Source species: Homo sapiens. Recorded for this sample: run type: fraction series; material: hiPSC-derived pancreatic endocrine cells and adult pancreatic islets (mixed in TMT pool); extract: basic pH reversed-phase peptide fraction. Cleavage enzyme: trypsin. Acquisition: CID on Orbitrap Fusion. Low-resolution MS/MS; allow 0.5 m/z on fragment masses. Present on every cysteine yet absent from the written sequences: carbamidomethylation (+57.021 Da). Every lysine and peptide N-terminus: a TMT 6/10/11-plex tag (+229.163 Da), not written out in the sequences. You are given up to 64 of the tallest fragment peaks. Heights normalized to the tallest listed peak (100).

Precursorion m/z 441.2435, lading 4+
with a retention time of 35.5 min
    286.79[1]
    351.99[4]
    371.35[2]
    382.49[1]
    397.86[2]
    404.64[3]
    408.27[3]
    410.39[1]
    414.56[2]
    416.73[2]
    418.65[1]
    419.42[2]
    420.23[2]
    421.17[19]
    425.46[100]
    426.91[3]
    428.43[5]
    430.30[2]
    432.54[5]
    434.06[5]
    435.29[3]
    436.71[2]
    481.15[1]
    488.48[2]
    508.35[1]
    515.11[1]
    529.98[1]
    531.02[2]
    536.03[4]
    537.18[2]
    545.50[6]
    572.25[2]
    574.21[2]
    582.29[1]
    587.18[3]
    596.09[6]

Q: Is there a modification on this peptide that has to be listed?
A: Affirmative: oxidation on M9.

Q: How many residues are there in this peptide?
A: 10 residues in total.

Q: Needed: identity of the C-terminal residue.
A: R, that is, arginine.

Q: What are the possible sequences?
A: KDLCNTHLM[+15.9949]R
Probability: 0.99

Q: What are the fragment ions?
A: no ion series assigned

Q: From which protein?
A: DNA-dependent protein kinase catalytic subunit (PRKDC, P78527), residues 1361 to 1370.